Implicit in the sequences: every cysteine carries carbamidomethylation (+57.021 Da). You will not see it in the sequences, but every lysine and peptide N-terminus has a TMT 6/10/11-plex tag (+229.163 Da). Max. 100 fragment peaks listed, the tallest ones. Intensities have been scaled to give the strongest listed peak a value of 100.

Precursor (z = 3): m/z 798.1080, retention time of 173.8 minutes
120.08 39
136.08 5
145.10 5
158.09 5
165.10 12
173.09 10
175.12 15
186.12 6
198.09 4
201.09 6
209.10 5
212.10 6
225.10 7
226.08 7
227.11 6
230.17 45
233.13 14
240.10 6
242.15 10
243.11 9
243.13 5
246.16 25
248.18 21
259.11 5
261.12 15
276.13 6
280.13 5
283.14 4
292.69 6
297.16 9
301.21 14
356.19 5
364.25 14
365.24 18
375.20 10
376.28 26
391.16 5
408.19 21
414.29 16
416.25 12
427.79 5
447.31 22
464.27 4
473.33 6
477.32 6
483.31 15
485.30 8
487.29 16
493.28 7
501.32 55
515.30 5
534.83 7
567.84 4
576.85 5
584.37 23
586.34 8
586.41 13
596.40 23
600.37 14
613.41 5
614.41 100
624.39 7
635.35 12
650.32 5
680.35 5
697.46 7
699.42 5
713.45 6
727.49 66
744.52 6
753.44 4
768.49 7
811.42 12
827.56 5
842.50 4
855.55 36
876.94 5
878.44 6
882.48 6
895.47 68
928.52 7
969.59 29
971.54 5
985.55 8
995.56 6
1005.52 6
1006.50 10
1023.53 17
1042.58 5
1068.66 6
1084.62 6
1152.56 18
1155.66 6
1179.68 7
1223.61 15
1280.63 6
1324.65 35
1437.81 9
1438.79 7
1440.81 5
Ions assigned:
y1: 175.12
y2: 246.16
y3: 375.20
y5: 635.35
y7: 895.47
y8: 1023.53
y9: 1152.56
y10: 1223.61
y11: 1324.65
b1: 301.21
b2: 414.29
b3: 501.32
b4: 614.41
b5: 727.49
b6: 855.55
b7: 969.59
b8: 1068.66
y1-NH3: 158.09
y7-NH3: 878.44
y8-H2O: 1005.52
y8-NH3: 1006.50
b3-H2O: 483.31
b4-H2O: 596.40
a3: 473.33
a4: 586.41
a6: 827.56
int(TA-CO): 145.10
int(TA): 173.09
int(AE): 201.09
int(PY-CO): 233.13
int(LQ): 242.15
int(QN): 243.11
int(IE): 243.13
int(PY): 261.12
int(LQN): 356.19
int(PYF): 408.19
int(PYFIE): 650.32
imm F: 120.08
imm Y: 136.08
tag ion: 230.17
Call: ALSILQNVTAEQPYFIEAR
Estimated probability: 0.99
Mods: only the fixed ones | Elemental formula: C106[13C]4H175N26[15N]O32 | Theoretical neutral mass: 2391.3001 Da | Precursor error: +0.9 ppm | Explained intensity: 63% | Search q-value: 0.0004 | Protein match: Tetratricopeptide repeat protein 21B (TTC21B, Q7Z4L5) | Measured neutral mass: 2391.302 Da
Apparently also in the isolation window: WAIIEEFTK/2 at m/z 797.97, with y1 376.28, y2 477.32, b2 487.29, b3 600.37, y3 624.39, b4 713.45, y4 753.44, b5 842.50, y5 882.48, b6 971.54, y6 995.56, y8 1179.68

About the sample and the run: The biological material was derived from Homo sapiens. Experimental condition: material: lung tissue; clinical group: never-smoker lung adenocarcinoma without EGFR or ALK alteration; extract: tryptic peptides, high-pH reversed-phase fraction, global proteome; fraction: 16. Enzyme used for proteolysis: trypsin. These are HCD spectra acquired on Q Exactive.